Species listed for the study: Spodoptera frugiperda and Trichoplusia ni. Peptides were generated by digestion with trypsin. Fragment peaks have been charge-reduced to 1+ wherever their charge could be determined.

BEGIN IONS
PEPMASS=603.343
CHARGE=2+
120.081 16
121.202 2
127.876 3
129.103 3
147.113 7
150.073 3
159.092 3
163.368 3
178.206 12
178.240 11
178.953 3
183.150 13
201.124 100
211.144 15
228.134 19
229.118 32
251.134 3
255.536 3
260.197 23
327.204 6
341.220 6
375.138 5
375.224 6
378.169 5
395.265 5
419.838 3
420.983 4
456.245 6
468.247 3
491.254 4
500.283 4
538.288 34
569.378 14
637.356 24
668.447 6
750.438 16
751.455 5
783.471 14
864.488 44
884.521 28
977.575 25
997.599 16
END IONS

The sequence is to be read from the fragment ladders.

Given a precursor m/z of 603.343 and a charge of 2+, the neutral mass equals 1204.671 Da.

y ladder from the C-terminus, baseline water + proton = 19.018:
y1 147.113: +128.095 = K
y2 260.197: +113.084 = L/I
y3 375.224: +115.027 = D
y4 538.288: +163.064 = Y
y5 637.356: +99.068 = V
y6 750.438: +113.082 = L/I
y7 864.488: +114.050 = N
y8 977.575: +113.087 = L/I
Going from the last y ion to the whole peptide (MH+): 228.10 = a gap consistent with D + L/I, or E + V, or M + P, or N + N

b series read N-terminus first; origin at a proton (1.007):
b2 229.118: +228.111 = a gap consistent with D + L/I, or E + V, or M + P
b4 456.245: +227.127 = a gap consistent with A + R, or L/I + N, or Q + V

Result: [gap 228.111]LNLVYDLK, incomplete where a mass is shown. Mass does not tell L from I, so L stands for either.

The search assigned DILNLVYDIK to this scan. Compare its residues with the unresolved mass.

DI accounts for the 228.111 gap (calc. 228.111).
Peptide mass: 1204.670 Da (calculated).

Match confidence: 99%
Ions assigned:
y1-H2O: 129.10
y1: 147.11
a2: 201.12
int. LN: 228.13
b2: 229.12
y2: 260.20
int. NLV: 327.20
int. ILN: 341.22
y3: 375.22
int. VYD: 378.17
b4: 456.25
int. LVYD: 491.25
y4: 538.29
y5: 637.36
y6: 750.44
y7: 864.49
y8: 977.58